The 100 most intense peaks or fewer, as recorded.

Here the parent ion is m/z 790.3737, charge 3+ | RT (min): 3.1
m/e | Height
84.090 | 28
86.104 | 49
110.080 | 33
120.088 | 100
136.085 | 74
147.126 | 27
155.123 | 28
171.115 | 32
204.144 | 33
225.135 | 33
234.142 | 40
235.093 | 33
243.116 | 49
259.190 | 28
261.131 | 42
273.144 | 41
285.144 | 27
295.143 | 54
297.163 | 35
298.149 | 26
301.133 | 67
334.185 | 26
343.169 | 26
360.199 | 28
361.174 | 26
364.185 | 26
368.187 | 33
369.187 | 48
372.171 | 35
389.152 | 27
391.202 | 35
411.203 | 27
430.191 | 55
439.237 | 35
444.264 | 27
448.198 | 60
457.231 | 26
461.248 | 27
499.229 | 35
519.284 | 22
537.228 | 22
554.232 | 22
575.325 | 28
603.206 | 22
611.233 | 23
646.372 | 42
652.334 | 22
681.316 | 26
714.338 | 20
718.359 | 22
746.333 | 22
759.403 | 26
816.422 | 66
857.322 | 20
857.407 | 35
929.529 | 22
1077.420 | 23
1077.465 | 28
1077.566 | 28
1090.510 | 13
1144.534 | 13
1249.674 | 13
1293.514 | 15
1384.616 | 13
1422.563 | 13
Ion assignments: 575.325: y5, 646.372: y6 +A, 929.529: y9 +IGL, 301.133: b2 +HY, 448.198: b3 +F, 1077.465: b8, 430.191: b3-H2O, 1293.514: b10-H2O, 1422.563: b11-H2O
Top hit: HYFFFDYGFSEIGLANQSVK
Probability correct: 90%
Modifications: none
Molecular formula: C114H153N25O31
Calculated monoisotopic mass: 2368.1164 Da
Precursor mass error: -7.2 ppm
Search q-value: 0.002
Observed mass: 2368.099 Da
Residues whose order the peaks leave open: H1-Y2, F4-G8, F9-E11, I12-L14, N16-K20

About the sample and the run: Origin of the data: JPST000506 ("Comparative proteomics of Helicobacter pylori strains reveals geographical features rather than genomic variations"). Sample conditions: organism: Helicobacter pylori. The peptides come from proteins digested with trypsin.